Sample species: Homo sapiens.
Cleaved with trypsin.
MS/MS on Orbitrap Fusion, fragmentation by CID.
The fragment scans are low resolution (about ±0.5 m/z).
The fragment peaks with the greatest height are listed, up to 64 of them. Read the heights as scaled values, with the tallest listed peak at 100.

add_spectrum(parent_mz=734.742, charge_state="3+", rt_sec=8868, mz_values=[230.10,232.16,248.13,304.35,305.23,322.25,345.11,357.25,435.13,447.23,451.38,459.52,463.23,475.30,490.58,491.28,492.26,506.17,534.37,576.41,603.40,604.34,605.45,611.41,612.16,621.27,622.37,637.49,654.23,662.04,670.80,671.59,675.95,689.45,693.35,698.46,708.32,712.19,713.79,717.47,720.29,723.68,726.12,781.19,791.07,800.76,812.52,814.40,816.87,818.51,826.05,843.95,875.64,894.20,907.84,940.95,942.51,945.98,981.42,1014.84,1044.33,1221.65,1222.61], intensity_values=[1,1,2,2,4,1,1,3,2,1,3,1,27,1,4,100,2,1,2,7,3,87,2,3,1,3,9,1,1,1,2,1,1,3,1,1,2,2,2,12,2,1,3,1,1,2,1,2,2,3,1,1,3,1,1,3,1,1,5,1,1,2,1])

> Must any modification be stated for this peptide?
Yes. Modification list: a TMTpro tag on the N-terminus.

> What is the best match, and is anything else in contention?
(tmtpro)-TGIIEYPFDLQSVIFR, 0.99

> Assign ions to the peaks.
mz,ion
621.27,y5
611.41,y10^2+
463.23,b2
576.41,b3
689.45,b4
818.51,b5
981.42,b6
491.28,b6^2+
670.80,b9^2+
940.95,b14^2+
305.23,y2-NH3
603.40,y5-H2O
875.64,b13-H2O^2+
604.34,b8-H2O^2+ or y5-NH3

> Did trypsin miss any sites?
No site was missed.